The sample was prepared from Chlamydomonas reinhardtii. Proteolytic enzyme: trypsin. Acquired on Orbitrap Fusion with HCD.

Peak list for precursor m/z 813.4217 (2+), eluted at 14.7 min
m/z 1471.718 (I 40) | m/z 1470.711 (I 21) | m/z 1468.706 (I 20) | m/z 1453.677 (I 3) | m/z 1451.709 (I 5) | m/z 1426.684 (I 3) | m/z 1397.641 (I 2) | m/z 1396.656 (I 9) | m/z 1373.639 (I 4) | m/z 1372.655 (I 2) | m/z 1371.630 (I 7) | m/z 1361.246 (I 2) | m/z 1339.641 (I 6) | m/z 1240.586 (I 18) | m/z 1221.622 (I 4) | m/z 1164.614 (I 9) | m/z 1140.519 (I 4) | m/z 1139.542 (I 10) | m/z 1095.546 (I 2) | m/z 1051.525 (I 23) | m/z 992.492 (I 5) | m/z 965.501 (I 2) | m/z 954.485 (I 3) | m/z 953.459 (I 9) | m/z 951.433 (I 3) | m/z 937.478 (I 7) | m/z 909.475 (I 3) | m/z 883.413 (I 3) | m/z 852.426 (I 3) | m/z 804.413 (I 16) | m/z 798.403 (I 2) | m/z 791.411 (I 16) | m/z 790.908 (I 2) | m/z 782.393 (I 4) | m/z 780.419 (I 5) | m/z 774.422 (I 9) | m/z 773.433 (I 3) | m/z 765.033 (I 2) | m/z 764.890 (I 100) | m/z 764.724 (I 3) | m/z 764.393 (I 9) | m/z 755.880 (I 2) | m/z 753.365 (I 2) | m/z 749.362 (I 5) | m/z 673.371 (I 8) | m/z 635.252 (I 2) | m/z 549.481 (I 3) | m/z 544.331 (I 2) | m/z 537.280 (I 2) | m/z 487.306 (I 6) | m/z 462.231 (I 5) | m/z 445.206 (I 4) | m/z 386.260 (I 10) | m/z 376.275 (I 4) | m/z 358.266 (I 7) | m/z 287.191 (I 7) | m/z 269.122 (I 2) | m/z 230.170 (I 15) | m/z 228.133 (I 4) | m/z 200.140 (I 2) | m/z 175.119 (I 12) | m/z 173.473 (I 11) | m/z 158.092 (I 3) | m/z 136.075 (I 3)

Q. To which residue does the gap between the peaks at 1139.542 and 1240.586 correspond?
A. The step is 101.044; threonine (T) has residue mass 101.048 and matches it.

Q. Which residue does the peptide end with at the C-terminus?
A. R, that is, arginine.

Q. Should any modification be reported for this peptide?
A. Yes - a TMT 6/10/11-plex tag on the N-terminus.

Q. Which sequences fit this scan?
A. (+229.16)-GVTGETYNIGTER (99%)

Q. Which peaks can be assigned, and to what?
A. 136.08 immonium Y | 158.09 y1-NH3 | 175.12 y1 | 230.17 cleaved tag | 287.19 b1 | 358.27 a2 | 386.26 b2 | 445.21 y4-NH3 | 462.23 y4 | 487.31 b3 | 544.33 b4 | 673.37 b5 | 774.42 b6 | 804.41 parent-H2O 2+ | 852.43 y7 | 937.48 b7 | 953.46 y8 | 1051.53 b8 | 1139.54 y10 | 1164.61 b9 | 1221.62 b10 | 1240.59 y11 | 1339.64 y12 | 1451.71 b12

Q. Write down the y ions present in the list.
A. y1, y4, y7, y8, y10, y11 and y12.

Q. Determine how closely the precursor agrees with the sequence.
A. A theoretical m/z of 813.4203 puts the error at +1.8 ppm.

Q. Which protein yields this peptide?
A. NAD(P)-binding domain-containing protein (CHLRE_02g083800v5, A0A2K3E0N9), residues 253 to 265.

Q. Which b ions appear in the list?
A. b1, b2, b3, b4, b5, b6, b7, b8, b9, b10 and b12.